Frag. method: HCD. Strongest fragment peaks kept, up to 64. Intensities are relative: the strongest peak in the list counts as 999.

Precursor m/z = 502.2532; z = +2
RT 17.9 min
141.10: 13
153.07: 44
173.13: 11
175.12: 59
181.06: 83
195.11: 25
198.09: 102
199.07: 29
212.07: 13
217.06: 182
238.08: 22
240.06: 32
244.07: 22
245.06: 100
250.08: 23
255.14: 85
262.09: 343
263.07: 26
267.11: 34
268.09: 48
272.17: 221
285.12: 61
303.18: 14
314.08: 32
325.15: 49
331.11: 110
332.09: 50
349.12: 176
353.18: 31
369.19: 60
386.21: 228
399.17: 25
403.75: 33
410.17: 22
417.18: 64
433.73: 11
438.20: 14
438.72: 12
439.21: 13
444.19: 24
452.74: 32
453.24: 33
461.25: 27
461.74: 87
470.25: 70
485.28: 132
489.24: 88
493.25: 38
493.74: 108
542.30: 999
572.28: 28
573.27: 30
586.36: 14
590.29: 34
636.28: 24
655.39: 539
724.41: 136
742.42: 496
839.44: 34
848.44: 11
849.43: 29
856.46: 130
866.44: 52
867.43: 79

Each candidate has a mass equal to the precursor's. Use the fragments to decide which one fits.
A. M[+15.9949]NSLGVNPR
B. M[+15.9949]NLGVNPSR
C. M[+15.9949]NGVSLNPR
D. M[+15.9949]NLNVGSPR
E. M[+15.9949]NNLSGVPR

Choose A, M[+15.9949]NSLGVNPR.

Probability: 99%
Fragment ions:
175.12,y1
198.09,b2-CH4SO
244.07,b2-H2O
245.06,b2-NH3
255.14,y2-NH3
262.09,b2
272.17,y2
285.12,b3-CH4SO
331.11,b3-H2O
332.09,b3-NH3
349.12,b3
369.19,y3-NH3
386.21,y3
444.19,b4-H2O
470.25,p-CH4SO(2+)
485.28,y4
493.25,p-H2O(2+)
493.74,p-NH3(2+)
542.30,y5
655.39,y6
724.41,y7-H2O
742.42,y7
839.44,y8-NH3
856.46,y8